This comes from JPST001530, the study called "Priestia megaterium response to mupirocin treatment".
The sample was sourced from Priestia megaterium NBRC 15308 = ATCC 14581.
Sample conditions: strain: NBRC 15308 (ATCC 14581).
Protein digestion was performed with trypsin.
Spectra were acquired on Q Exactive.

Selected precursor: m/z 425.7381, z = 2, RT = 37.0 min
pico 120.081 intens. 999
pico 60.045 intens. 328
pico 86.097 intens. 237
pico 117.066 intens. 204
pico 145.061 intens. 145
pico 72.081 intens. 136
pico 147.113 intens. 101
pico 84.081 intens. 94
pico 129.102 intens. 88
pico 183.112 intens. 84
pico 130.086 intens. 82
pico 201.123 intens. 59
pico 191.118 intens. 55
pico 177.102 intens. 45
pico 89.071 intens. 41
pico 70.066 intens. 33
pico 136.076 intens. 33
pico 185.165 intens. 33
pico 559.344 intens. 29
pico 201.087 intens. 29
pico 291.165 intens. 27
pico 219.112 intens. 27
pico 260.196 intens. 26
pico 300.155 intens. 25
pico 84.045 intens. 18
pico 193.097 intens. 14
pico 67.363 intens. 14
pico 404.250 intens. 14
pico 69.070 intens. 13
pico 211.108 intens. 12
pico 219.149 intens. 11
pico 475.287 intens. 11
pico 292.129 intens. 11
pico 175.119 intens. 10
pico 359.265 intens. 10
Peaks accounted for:
  147.113 y1
  260.196 y2
  359.265 y3
  559.344 y5
  145.061 b2
  292.129 b3
  129.102 y1-H2O
  130.086 y1-NH3
  60.045 a1
  117.066 a2
  191.118 internal FA-CO
  201.087 internal AE
  219.112 internal FA
  300.155 internal AEV
  72.081 immonium V
  84.045 immonium E-H2O
  84.081 immonium K-NH3
  86.097 immonium L/I
  120.081 immonium F
Top candidate: SGFAEVIK (98%)
Mods: none
Calculated monoisotopic mass: 849.4596 Da
Mass error: +2.4 ppm
Residues whose order the peaks leave open: S1-G2, A4-E5